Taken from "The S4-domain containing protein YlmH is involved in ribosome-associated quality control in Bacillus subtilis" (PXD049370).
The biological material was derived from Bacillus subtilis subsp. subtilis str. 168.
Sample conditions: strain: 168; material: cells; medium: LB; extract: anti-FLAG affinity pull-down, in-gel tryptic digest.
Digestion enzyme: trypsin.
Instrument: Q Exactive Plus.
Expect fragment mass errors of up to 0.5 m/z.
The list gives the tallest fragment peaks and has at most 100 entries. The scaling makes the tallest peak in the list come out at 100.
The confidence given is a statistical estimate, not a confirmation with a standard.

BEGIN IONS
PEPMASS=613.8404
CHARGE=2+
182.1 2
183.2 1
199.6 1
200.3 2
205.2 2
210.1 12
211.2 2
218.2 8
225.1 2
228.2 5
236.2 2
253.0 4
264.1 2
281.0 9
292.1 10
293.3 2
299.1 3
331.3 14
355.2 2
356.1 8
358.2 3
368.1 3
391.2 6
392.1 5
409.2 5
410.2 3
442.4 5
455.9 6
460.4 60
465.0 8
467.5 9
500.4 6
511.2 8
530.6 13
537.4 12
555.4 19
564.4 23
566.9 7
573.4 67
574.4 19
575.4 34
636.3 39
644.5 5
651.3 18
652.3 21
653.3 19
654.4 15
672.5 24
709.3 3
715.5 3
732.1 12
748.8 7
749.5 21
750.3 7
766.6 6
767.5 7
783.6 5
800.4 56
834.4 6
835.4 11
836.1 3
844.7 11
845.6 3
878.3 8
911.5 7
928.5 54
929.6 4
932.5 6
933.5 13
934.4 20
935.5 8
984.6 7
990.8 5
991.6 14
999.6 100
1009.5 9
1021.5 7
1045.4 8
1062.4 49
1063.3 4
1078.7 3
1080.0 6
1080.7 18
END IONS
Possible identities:
1. [+42.0106]-GQAQQVIELAK	toss-up
Observed mass: 1225.666 Da
Fragment annotation: 218.2 y2 | 331.3 y3 | 460.4 y4 | 573.4 y5 | 672.5 y6 | 800.4 y7 | 928.5 y8 | 465.0 y8++ | 999.6 y9 | 500.4 y9++ | 564.4 y10++ | 228.2 b2 | 299.1 b3 | 767.5 b7 | 1009.5 b9 | 1080.7 b10 | 442.4 y4-H2O | 783.6 y7-NH3 | 911.5 y8-NH3 | 210.1 b2-H2O | 409.2 b4-H2O | 537.4 b5-H2O | 636.3 b6-H2O | 749.5 b7-H2O | 991.6 b9-H2O | 574.4 y5 isotope | 929.6 y8 isotope